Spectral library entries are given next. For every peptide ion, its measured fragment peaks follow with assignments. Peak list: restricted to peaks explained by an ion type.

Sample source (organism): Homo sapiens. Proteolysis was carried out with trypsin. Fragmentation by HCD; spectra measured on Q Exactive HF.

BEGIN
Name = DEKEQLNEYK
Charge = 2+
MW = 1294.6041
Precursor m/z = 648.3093
m/z	相対強度	帰属
129.102	1000	y1-H2O
130.086	171	y1-NH3
136.076	317	Y immonium
147.113	245	y1
217.082	133	a2
244.093	80	int NE
245.077	57	b2
292.166	45	y2-H2O
310.176	265	y2
439.220	49	y3
484.205	75	b4-H2O
502.214	66	b4
553.261	118	y4
630.271	65	b5
666.345	119	y5
776.394	44	y6-H2O
794.407	81	y6
923.452	261	y7
1051.539	91	y8
END
Match confidence: very high

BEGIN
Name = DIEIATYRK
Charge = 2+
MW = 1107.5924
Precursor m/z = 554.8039
m/z	相対強度	帰属
129.102	301	y1-H2O
130.087	81	y1-NH3
136.076	137	Y immonium
147.113	147	y1
201.124	1000	a2
229.119	334	b2
358.161	124	b3
466.279	40	y3
567.325	101	y4
638.362	360	y5
751.446	206	y6
862.480	42	y7-H2O
880.490	192	y7
END
Match confidence: very high